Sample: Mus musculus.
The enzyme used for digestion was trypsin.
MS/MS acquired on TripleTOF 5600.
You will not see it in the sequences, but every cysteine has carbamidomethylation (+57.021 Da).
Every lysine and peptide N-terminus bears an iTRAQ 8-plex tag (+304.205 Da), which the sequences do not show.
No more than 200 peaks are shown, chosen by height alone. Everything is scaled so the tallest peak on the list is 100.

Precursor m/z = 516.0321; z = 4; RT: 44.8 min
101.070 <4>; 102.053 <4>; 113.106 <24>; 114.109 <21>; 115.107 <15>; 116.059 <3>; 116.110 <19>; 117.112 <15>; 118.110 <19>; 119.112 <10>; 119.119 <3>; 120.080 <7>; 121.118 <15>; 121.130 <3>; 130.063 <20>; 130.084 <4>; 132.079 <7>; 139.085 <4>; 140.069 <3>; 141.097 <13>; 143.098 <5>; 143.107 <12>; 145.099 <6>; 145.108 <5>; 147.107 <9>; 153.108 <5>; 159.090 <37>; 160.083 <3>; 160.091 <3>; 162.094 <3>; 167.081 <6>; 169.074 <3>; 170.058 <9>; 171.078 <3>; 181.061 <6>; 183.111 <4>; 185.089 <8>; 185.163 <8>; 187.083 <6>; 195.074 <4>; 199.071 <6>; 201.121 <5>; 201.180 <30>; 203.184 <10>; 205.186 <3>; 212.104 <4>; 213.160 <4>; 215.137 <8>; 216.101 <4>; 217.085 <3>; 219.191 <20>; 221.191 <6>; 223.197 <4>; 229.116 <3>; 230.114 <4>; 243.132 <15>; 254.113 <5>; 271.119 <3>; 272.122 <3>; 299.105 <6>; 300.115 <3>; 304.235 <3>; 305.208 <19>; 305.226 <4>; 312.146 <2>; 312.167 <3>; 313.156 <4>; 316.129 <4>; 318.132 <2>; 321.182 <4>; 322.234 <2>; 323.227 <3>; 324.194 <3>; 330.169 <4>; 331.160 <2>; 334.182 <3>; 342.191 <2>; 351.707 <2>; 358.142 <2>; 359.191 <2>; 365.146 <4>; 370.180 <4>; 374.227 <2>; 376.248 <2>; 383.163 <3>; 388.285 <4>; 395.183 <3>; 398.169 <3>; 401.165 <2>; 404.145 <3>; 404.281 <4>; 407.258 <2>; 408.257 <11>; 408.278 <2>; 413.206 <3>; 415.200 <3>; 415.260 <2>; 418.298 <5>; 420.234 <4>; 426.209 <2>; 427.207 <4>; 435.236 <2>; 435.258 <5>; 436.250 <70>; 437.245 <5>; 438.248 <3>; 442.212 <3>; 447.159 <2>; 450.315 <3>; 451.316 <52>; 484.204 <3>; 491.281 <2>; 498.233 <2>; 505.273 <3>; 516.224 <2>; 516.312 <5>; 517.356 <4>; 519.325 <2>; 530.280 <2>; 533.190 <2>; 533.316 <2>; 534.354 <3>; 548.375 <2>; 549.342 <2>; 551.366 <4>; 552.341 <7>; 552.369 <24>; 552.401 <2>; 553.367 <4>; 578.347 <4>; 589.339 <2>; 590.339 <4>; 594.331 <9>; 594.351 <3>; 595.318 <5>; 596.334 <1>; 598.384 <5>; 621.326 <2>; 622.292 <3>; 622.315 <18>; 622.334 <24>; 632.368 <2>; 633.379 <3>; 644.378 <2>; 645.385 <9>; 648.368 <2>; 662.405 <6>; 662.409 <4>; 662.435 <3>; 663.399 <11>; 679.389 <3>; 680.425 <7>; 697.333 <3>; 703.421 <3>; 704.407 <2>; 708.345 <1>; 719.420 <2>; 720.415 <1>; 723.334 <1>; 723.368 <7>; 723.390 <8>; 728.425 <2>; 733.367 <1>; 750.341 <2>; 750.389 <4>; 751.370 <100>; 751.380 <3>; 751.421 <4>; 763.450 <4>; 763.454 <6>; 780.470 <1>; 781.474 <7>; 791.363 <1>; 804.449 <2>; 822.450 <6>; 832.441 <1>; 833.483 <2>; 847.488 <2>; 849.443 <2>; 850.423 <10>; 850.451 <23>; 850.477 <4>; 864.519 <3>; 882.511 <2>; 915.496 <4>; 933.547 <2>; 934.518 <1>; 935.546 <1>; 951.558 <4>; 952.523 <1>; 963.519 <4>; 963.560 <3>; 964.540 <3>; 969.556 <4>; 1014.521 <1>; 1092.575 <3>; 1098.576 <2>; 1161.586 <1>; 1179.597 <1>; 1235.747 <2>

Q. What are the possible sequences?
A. MWEVLESTTQTK
Certainty: 0.99

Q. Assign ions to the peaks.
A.
  101.070 Imm-Q
  113.106 reporter ion
  114.109 reporter ion
  115.107 reporter ion
  116.110 reporter ion
  117.112 reporter ion
  118.110 reporter ion
  119.112 reporter ion
  119.119 reporter ion
  121.118 reporter ion
  159.090 Imm-W
  318.132 internal-EST
  330.169 internal-LES
  331.160 internal-TTQ
  408.257 a1
  415.200 internal-WEV
  436.250 b1
  451.316 y1
  534.354 y2-H2O
  552.369 y2
  553.367 y2 iso1
  594.331 a2
  622.334 b2
  662.409 y3-H2O
  663.399 y3-NH3
  680.425 y3
  723.390 a3
  733.367 b3-H2O
  751.380 b3
  763.454 y4-H2O
  781.474 y4
  804.449 y11-H2O^2
  822.450 a4
  832.441 b4-H2O
  850.451 b4
  864.519 y5-H2O
  882.511 y5
  951.558 y6-H2O
  952.523 y6-NH3
  963.519 b5
  969.556 y6
  1092.575 b6
  1098.576 y7
  1161.586 b7-H2O
  1179.597 b7

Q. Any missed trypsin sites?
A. None.

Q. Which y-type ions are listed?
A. y1, y2, y3, y4, y5, y6 and y7.

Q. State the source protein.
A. Spectrin beta chain, non-erythrocytic 1 (Sptbn1, Q62261), residues 1361 to 1372.

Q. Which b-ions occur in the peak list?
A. b1, b2, b3, b4, b5, b6 and b7.